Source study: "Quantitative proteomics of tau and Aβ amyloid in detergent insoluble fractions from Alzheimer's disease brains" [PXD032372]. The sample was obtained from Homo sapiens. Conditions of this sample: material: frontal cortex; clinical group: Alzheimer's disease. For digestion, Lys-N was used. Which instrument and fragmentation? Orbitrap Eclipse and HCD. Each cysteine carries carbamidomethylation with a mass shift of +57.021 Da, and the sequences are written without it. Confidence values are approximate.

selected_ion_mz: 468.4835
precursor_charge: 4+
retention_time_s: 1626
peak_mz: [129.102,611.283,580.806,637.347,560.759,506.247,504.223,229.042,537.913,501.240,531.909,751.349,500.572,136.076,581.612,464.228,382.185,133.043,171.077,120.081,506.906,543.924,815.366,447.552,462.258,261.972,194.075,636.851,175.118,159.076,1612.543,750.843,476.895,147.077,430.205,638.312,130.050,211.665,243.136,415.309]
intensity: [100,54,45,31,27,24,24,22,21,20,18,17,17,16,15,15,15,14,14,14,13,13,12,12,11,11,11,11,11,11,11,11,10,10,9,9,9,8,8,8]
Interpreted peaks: imm. C(cam) at 133.043 | y1 at 175.118 | y6^2 at 382.185 | parent-NH3^4 at 464.228 | y8^2 at 504.223 | y14^3 at 543.924 | y9^2 at 560.759 | y15^3 at 581.612 | y10^2 at 611.283 | y13^2 at 750.843 | y13^2 isotope at 751.349 | y14^2 at 815.366
Assignment: KLEAAHTLEDCASRNR (very strong)
Elemental formula: C75H127N27O27S | Calculated mass: 1869.9115 Da | Error: -3.5 ppm | Intensity explained: 31% | Bonds covered: 8 of 15 | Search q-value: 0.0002 | Taxon: Homo sapiens | Neutral mass: 1869.905 Da | Residues whose order the peaks leave open: A4-H6, E9-D10, C11-N15